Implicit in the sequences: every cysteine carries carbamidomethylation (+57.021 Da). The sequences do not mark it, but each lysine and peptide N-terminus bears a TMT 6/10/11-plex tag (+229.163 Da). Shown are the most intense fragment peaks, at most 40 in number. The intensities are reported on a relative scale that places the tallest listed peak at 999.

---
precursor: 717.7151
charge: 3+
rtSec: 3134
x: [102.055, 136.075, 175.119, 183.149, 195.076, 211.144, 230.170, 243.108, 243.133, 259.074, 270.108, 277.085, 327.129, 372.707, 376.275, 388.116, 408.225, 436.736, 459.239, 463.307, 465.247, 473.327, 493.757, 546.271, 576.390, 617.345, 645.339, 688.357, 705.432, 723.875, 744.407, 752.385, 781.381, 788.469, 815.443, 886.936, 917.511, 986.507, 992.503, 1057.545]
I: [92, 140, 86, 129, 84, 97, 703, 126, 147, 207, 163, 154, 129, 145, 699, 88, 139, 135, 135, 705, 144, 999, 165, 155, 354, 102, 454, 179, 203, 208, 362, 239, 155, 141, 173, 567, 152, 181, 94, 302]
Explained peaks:
mz,ion
102.055,immonium E
230.170,whole tag
243.108,internal AGGG
376.275,y(1)
459.239,b(2)
463.307,y(2)
546.271,b(3)
576.390,y(3)
617.345,a(4)
645.339,b(4)
705.432,y(4)
744.407,b(5)
788.469,y(5)-CH4SO
815.443,b(6)
917.511,y(6)-CH4SO
986.507,b(9)
1057.545,b(10)
Interpretation: NDSVVAGGGAIEM[Oxidation]ELSK, probability 99%
Elemental formula: C85[13C]8H157N21[15N]2O32S
Calculated mass: 2150.1295 Da
Backbone bonds with an ion: 11 of 16
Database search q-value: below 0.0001
Protein match: T-complex protein 1 subunit eta (Cct7, P80313)
Measured neutral mass: 2150.123 Da

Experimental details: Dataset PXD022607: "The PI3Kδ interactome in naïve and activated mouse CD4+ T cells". The origin of the sample is Mus musculus. The sample was digested using trypsin. Fragmentation was carried out by HCD, with Q Exactive Plus as the instrument.